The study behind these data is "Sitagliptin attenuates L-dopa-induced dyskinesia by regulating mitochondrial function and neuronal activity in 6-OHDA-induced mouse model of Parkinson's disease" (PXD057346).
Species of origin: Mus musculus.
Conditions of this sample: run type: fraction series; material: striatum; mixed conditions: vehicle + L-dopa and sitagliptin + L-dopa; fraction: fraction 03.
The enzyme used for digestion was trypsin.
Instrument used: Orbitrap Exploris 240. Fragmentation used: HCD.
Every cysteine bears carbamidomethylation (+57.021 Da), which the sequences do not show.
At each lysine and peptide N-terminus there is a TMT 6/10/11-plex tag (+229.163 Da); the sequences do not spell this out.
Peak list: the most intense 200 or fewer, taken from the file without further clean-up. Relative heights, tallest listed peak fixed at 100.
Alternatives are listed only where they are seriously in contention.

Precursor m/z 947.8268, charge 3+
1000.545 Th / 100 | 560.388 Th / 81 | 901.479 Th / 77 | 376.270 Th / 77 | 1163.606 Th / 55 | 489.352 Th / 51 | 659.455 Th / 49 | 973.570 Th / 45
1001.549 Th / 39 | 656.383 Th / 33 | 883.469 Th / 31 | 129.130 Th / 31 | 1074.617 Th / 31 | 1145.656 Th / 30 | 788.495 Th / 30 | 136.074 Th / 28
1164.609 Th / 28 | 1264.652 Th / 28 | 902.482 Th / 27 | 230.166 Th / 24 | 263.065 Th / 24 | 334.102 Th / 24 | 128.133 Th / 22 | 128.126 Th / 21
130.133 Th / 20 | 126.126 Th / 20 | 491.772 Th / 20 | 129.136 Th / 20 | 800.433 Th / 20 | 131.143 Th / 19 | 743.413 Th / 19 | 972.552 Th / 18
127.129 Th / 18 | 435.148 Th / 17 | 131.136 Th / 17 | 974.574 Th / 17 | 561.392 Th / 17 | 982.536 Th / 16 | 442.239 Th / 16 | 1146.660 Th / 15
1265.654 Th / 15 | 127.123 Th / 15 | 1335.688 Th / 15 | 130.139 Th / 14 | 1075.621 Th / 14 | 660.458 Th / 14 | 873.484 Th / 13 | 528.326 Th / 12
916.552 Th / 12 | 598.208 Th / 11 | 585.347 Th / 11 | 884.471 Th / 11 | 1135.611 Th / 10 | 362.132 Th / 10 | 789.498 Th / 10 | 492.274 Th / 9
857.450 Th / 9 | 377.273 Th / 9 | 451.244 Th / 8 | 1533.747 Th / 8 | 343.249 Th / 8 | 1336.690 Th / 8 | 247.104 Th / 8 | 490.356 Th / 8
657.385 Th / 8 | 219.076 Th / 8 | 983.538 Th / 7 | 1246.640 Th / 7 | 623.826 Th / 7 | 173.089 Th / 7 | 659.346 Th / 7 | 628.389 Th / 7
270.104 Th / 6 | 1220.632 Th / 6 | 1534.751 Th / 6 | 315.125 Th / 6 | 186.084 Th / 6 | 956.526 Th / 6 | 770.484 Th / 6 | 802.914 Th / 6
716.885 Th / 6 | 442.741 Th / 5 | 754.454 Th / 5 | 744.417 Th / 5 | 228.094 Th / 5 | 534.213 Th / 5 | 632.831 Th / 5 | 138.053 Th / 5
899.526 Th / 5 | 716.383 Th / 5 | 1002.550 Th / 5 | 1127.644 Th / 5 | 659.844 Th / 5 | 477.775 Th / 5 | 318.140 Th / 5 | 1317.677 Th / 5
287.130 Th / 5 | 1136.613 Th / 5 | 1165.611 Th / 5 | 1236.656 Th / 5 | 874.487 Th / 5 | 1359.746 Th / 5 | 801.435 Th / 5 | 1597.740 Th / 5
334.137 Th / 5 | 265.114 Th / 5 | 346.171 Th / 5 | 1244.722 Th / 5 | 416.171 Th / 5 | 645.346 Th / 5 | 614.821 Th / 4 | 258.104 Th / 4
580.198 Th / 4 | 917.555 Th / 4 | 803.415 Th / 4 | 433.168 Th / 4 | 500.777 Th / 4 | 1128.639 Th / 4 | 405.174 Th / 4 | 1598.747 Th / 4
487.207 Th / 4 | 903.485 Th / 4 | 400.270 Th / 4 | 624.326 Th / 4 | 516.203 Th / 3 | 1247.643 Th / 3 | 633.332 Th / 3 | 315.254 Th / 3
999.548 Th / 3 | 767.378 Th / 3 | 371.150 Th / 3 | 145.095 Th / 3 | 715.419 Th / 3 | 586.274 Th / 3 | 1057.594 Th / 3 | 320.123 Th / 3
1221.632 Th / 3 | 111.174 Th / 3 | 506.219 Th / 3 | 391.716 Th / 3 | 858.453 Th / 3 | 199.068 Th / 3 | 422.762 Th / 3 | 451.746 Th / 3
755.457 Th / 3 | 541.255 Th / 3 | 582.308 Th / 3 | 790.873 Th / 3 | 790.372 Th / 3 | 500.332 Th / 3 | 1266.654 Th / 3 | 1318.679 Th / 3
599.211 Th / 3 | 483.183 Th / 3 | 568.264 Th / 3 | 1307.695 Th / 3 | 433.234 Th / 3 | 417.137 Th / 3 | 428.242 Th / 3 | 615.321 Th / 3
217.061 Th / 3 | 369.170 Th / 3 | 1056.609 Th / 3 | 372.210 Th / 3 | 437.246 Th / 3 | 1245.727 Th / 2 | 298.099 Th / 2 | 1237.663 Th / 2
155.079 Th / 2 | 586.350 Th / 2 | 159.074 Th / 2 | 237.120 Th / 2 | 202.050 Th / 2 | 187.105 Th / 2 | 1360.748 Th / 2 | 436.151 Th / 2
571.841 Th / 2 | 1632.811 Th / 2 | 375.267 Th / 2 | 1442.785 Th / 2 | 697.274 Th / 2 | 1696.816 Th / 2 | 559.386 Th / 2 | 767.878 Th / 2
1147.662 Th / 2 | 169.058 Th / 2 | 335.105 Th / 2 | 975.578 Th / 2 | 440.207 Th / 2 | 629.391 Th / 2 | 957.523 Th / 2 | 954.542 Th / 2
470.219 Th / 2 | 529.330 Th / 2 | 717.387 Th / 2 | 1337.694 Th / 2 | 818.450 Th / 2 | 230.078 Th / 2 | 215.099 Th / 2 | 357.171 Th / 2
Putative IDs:
1) IGQGASGTVYTAM(ox)DVATGQEVAIK (confidence 99%)
Modified residues: oxidation on M13; Formula: C117[13C]8H207N29[15N]2O41S; Monoisotopic mass: 2840.4996 Da; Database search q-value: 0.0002; Protein: Serine/threonine-protein kinase PAK 1 (Pak1, O88643); Position in protein: 276-299
Fragment matches: 126.126 [tag reporter], 127.123 [tag reporter], 127.129 [tag reporter], 128.126 [tag reporter], 128.133 [tag reporter], 129.130 [tag reporter], 129.136 [tag reporter], 130.133 [tag reporter], 130.139 [tag reporter], 131.136 [tag reporter], 131.143 [tag reporter], 136.074 [imm(Y)], 145.095 [int(TA-CO)], 155.079 [int(TA-H2O)], 159.074 [int(AS)], 173.089 [int(TA)], 186.084 [int(GQ)], 187.105 [int(DV-CO)], 215.099 [int(DV)], 219.076 [int(AM(ox))], 230.166 [tag ion], 237.120 [int(YT-CO)], 247.104 [int(YT-H2O)], 258.104 [int(QE)], 263.065 [int(M(ox)D)], 265.114 [int(YT)], 287.130 [int(TGQ)], 315.125 [int(GQE)], 315.254 [a1], 320.123 [int(TAM(ox))], 334.102 [int(AM(ox)D)], 335.105 [int(AM(ox)D) iso1], 343.249 [b1], 357.171 [int(QEV)], 362.132 [int(M(ox)DV)], 376.270 [y1], 377.273 [y1 iso1], 400.270 [b2], 416.171 [int(TGQE)], 433.168 [int(AM(ox)DV)], 435.148 [int(TAM(ox)D)], 436.151 [int(TAM(ox)D) iso1], 483.183 [int(YTAM(ox))], 489.352 [y2], 490.356 [y2 iso1], 500.332 [a3], 528.326 [b3], 529.330 [b3 iso1], 560.388 [y3], 561.392 [y3 iso1], 585.347 [b4], 586.350 [b4 iso1], 628.389 [a5], 629.391 [a5 iso1], 656.383 [b5], 657.385 [b5 iso1], 659.455 [y4], 660.458 [y4 iso1], 715.419 [a6], 743.413 [b6], 744.417 [b6 iso1], 770.484 [y5-H2O], 788.495 [y5], 789.498 [y5 iso1], 800.433 [b7], 801.435 [b7 iso1], 873.484 [a8], 874.487 [a8 iso1], 883.469 [b8-H2O], 884.471 [b8-H2O iso1], 899.526 [y6-NH3], 901.479 [b8], 902.482 [b8 iso1], 903.485 [b8 iso2], 916.552 [y6], 917.555 [y6 iso1], 972.552 [a9], 973.570 [y7], 974.574 [y7 iso1], 975.578 [y7 iso2], 982.536 [b9-H2O], 983.538 [b9-H2O iso1], 1000.545 [b9], 1001.549 [b9 iso1], 1002.550 [b9 iso2], 1056.609 [y8-H2O], 1057.594 [y8-NH3], 1074.617 [y8], 1075.621 [y8 iso1], 1127.644 [y9-H2O], 1128.639 [y9-H2O iso1], 1135.611 [a10], 1136.613 [a10 iso1], 1145.656 [y9], 1146.660 [y9 iso1], 1147.662 [y9 iso2], 1163.606 [b10], 1164.609 [b10 iso1], 1165.611 [b10 iso2], 1236.656 [a11], 1237.663 [a11 iso1], 1244.722 [y10], 1245.727 [y10 iso1], 1246.640 [b11-H2O], 1247.643 [b11-H2O iso1], 1264.652 [b11], 1265.654 [b11 iso1], 1266.654 [b11 iso2], 1307.695 [a12], 1317.677 [b12-H2O], 1318.679 [b12-H2O iso1], 1335.688 [b12], 1336.690 [b12 iso1], 1337.694 [b12 iso2], 1359.746 [y11], 1360.748 [y11 iso1], 1442.785 [y12-CH4SO], 1533.747 [b14-CH4SO], 1534.751 [b14-CH4SO iso1], 1597.740 [b14], 1598.747 [b14 iso1], 1632.811 [b15-CH4SO], 1696.816 [b15]